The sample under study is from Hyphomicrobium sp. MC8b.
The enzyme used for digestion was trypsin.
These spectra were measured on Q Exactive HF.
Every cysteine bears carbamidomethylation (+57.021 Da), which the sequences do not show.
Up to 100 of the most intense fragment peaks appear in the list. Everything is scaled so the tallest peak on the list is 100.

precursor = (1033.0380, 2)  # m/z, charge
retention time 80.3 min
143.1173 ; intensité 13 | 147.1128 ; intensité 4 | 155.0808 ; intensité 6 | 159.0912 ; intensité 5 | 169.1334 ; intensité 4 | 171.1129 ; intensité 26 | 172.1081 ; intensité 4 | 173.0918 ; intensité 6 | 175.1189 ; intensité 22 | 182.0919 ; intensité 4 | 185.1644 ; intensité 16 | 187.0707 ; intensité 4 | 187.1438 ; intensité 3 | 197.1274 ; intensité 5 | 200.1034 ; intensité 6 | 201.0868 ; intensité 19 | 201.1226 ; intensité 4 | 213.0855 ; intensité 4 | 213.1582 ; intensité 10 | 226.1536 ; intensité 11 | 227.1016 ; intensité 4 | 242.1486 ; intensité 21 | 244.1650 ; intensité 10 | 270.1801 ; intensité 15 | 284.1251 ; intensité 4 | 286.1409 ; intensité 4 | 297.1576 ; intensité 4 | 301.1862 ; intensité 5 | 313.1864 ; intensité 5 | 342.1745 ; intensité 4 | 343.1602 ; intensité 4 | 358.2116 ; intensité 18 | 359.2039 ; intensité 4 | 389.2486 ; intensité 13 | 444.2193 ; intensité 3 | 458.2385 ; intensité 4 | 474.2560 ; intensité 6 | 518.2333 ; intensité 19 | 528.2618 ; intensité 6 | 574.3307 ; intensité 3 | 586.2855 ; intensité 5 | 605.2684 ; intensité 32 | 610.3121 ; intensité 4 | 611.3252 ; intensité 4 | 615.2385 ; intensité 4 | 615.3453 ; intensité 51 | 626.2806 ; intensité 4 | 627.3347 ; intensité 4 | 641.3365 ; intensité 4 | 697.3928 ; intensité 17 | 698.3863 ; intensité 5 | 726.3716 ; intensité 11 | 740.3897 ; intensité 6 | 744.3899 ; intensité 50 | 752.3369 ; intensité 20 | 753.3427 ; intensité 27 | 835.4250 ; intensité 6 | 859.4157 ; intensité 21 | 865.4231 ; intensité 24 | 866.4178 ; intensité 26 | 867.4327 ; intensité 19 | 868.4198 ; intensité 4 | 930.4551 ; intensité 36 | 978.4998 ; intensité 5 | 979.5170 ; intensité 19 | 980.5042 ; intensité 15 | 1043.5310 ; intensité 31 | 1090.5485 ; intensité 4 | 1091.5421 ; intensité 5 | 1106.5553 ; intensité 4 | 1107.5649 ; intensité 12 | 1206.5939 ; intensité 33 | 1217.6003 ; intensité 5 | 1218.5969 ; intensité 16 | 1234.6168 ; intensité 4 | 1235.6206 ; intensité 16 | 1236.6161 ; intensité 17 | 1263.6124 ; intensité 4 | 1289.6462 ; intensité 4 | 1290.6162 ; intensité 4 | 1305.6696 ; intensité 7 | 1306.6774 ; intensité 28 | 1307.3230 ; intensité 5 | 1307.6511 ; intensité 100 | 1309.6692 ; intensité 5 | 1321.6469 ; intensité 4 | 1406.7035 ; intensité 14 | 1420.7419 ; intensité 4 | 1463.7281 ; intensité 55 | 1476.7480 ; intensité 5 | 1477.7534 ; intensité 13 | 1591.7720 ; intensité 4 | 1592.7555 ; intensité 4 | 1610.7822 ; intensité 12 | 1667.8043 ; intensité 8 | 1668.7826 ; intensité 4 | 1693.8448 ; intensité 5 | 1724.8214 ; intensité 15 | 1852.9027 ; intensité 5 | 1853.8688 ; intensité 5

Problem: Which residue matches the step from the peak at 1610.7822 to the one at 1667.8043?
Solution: The spacing of 57.0221 matches glycine (G), whose residue mass is 57.0215.

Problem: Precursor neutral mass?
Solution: That works out to 2064.061 Da: (m/z − 1.00728) × 2.

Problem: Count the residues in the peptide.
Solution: The peptide has 20 residues.

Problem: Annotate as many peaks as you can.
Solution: internal LG-CO = 143.1173, internal LG = 171.1129, y1 = 175.1189, a2 = 185.1644, internal AD = 187.0707, internal VT = 201.1226, b2 = 213.1582, internal EP = 227.1016, internal LGA = 242.1486, b3 = 270.1801, y3 = 389.2486, y5 = 615.3453, b8-H2O = 641.3365, y6-H2O = 726.3716, y6 = 744.3899, y7 = 859.4157, y8 = 930.4551, y9 = 1043.5310, y10 = 1206.5939, y11-H2O = 1289.6462, y11-NH3 = 1290.6162, y11 = 1307.6511, b14 = 1321.6469, y12 = 1406.7035, y13 = 1463.7281, y14-H2O = 1592.7555, y14 = 1610.7822, y15 = 1667.8043, y16 = 1724.8214, y18 = 1852.9027

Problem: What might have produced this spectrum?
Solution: VLGAGGFGVTYLADEPELTR (confident)